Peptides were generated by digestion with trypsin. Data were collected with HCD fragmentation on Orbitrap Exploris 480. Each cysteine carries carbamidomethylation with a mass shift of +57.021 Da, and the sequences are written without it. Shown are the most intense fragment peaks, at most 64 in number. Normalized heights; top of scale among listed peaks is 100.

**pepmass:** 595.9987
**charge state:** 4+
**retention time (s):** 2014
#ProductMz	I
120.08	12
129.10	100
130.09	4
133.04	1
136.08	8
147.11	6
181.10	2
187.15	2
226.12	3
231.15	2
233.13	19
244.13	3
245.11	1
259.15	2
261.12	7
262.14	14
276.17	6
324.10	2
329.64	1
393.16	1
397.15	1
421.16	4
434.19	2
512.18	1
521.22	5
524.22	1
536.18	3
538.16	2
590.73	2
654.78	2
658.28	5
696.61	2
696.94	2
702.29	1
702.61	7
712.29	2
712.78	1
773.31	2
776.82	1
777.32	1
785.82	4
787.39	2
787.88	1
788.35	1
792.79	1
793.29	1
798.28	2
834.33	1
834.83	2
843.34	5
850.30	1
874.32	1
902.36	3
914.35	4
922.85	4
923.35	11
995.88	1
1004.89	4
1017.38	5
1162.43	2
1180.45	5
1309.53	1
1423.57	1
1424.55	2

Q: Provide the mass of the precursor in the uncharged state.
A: It is 2379.966 Da, since (m/z − 1.00728) × 4 gives that value.

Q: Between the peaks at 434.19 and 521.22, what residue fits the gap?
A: The observed gap, 87.03, agrees with the residue mass of serine (S), 87.03.

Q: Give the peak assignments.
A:
  129.10 y1-H2O
  233.13 internal PY-CO
  262.14 y2
  120.08 immonium F
  923.35 y15^2
  136.08 immonium Y
  261.12 internal PY
  702.61 y17^3
  147.11 y1
  276.17 b2
  521.22 y5
  658.28 y6
  843.34 y14^2
  1180.45 y10
  1017.38 y9
  130.09 y1-NH3
  1004.89 y16^2
  785.82 y13^2
  914.35 y15-H2O^2
  421.16 internal PYC
  536.18 internal PYCN[Deamidated]
  902.36 y8
  244.13 y2-H2O
  434.19 y4
  654.78 y11^2
  798.28 internal PYCN[Deamidated]FD
  773.31 y7
  1162.43 y10-H2O
  712.29 y12^2
  324.10 internal YC
  590.73 y10^2
  259.15 b2-NH3
  834.83 y14-H2O^2 13C
  538.16 internal CN[Deamidated]FD
  133.04 immonium C(cam)
  995.88 y16-H2O^2
  1423.57 y12
  245.11 y2-NH3
  834.33 y14-H2O^2
  397.15 internal DHSG
  777.32 y13-H2O^2 13C
  329.64 y6^2
  776.82 y13-H2O^2
  524.22 y13^3

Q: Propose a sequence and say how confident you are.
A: FKPYCN[Deamidated]FDKYDEDHSGDDK (99%)

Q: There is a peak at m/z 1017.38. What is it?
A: Ion: y9. m/z: 1017.38. Corresponds to the last 9 residues (DEDHSGDDK), charge 1+.

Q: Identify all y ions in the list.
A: y1, y2, y4, y5, y6, y7, y8, y9, y10, y11, y12, y13, y14, y15, y16 and y17.

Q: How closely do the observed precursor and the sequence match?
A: Since the calculated m/z is 595.9970, the error works out to +2.8 ppm.

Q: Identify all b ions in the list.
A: b2.